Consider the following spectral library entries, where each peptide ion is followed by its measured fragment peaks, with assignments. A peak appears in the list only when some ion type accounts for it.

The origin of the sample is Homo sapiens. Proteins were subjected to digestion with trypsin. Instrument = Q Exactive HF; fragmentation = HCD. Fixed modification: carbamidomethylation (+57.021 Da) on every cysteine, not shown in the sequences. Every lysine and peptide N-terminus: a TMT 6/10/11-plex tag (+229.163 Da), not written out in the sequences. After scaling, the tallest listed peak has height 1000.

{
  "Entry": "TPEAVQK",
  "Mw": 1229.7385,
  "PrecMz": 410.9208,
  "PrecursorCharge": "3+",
  "ms2": {"557.313": [1000, "b3"], "230.170": [686, "tag ion"], "331.218": [651, "b1"], "376.276": [633, "y1"], "504.334": [547, "y2"], "628.350": [519, "b4"], "487.308": [357, "y2-17"], "529.318": [253, "a3"], "600.355": [214, "a4"], "303.223": [153, "a1"], "244.157": [79, "y2-17(2+)"], "486.323": [74, "y2-18"], "603.402": [52, "y3"], "227.102": [48, "int(PE)"], "610.339": [35, "b4-18"], "298.140": [34, "int(PEA)"], "539.303": [26, "b3-18"]}
}
ID confidence: confident

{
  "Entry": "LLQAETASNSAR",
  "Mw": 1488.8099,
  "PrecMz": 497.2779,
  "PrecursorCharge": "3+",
  "ms2": {"584.397": [1000, "b3"], "456.338": [958, "b2"], "343.254": [887, "b1"], "534.263": [562, "y5"], "230.170": [543, "tag ion"], "706.348": [399, "y7"], "175.119": [391, "y1"], "655.434": [367, "b4"], "605.300": [346, "y6"], "315.259": [237, "a1"], "447.231": [196, "y4"], "158.092": [173, "y1-17"], "556.402": [160, "a3"], "784.476": [145, "b5"], "145.097": [134, "int(TA-28)"], "333.188": [131, "y3"], "202.082": [118, "int(SN)"], "428.343": [113, "a2"], "173.092": [112, "int(TA)"], "430.205": [102, "y4-17"], "817.379": [94, "y8-18"], "627.439": [87, "a4"], "638.408": [85, "b4-17"], "316.162": [78, "y3-17"], "229.129": [75, "y2-17"], "835.390": [75, "y8"], "517.237": [70, "y5-17"], "246.156": [67, "y2"], "159.076": [67, "int(AS)"], "201.087": [65, "int(AE)"], "155.082": [64, "int(TA-18)"]}
}
ID confidence: confident